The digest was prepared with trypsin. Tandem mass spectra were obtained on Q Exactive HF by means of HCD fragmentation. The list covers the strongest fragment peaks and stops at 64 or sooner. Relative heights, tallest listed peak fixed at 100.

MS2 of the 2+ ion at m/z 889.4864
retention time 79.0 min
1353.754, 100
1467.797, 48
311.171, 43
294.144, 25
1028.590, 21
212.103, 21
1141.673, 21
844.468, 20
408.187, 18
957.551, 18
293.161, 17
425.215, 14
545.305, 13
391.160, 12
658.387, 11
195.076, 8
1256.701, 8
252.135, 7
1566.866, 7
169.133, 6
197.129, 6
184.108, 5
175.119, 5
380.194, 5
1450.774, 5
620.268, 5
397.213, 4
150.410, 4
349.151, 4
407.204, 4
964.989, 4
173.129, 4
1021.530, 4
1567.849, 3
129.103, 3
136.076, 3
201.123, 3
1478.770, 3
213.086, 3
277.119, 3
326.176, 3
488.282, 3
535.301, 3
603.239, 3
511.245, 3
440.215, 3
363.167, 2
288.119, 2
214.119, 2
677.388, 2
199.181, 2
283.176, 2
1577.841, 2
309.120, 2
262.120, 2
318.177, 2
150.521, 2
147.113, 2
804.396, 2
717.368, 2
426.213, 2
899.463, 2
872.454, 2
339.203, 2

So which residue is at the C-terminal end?
Arginine (R)

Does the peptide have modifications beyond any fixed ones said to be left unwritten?
Yes. What should be reported: methylation on E15.

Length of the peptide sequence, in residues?
Number of residues: 16.

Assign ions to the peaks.
y1 +R 175.119; y2 +E(+14.02) 318.177; y4 +GI 488.282; y5 +G 545.305; y6 +L 658.387; y7 +W 844.468; y8 +L 957.551; y9 +A 1028.590; y10 +L 1141.673; y11 +D 1256.701; y12 +P 1353.754; y13 +N 1467.797; y14 +V 1566.866; b2 +NP 212.103; b3 +V 311.171; b4 +N 425.215; y13-NH3 1450.774; b2-NH3 195.076; b3-H2O 293.161; b3-NH3 294.144; b4-H2O 407.204; b4-NH3 408.187; b6-NH3 620.268; b8-NH3 804.396; a2 184.108; a3 283.176; int(PV-CO) 169.133; int(PV) 197.129; int(PD) 213.086; int(VN) 214.119; int(NPDL) 440.215

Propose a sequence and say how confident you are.
NPVNPDLALWLGGIE(+14.02)R
Assignment confidence: 0.90

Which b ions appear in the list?
b2, b3 and b4.

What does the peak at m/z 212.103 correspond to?
m/z 212.103 is assigned as b2, that is, the first 2 residues (NP), charge 1+.

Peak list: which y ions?
y1, y2, y4, y5, y6, y7, y8, y9, y10, y11, y12, y13 and y14.

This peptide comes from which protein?
chorismate mutase (SAMN05192540_0382, A0A1H4JHV5, Maribacter dokdonensis), residues 137 to 152 (not unique: other genes encoding it, 2).